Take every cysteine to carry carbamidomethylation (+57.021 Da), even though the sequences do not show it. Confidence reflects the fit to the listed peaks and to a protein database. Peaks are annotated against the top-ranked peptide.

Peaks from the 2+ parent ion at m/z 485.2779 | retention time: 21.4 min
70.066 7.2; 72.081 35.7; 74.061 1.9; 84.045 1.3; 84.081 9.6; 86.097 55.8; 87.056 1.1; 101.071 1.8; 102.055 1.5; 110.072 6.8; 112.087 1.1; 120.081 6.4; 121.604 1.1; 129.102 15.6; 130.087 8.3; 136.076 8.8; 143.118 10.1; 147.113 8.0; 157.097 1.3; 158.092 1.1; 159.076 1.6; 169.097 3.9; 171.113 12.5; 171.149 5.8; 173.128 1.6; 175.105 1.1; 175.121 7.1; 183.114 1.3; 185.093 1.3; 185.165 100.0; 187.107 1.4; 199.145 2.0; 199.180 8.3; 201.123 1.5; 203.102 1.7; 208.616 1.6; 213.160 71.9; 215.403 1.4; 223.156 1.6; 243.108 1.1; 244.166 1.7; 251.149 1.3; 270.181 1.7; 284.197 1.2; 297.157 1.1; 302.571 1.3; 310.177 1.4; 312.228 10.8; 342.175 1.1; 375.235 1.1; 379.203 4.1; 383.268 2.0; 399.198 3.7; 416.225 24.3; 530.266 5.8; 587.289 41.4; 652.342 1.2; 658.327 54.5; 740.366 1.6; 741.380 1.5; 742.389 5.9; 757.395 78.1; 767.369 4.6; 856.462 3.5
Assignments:
y1: 175.121
y4: 416.225
y5: 530.266
y6: 587.289
y7: 658.327
y8: 757.395
y8 2+: 379.203
y9: 856.462
b2: 213.160
b3: 312.228
b4: 383.268
y1-NH3: 158.092
y4-NH3: 399.198
y8-NH3: 740.366
a2: 185.165
VA-CO internal: 143.118
PS-CO internal: 157.097
VA internal: 171.113
VV-CO internal: 171.149
PS internal: 185.093
VV internal: 199.145
AGN internal: 243.108
VVA internal: 270.181
VAGN internal: 342.175
imm P: 70.066
imm V: 72.081
imm L/I: 86.097
imm N: 87.056
imm R-NH3: 112.087
Match: LVVAGNPSGR
Match confidence: confident
Other candidates: none found
Molecular formula: C41H72N14O13
Calculated mass: 968.5403 Da
Error: +0.9 ppm
Share of listed intensity explained: 82%
Bonds covered: 7 of 9
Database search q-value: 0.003
Order not fixed by the main ion series: P7-G9

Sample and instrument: The digest was prepared with trypsin. The measurements were made on Q Exactive HF.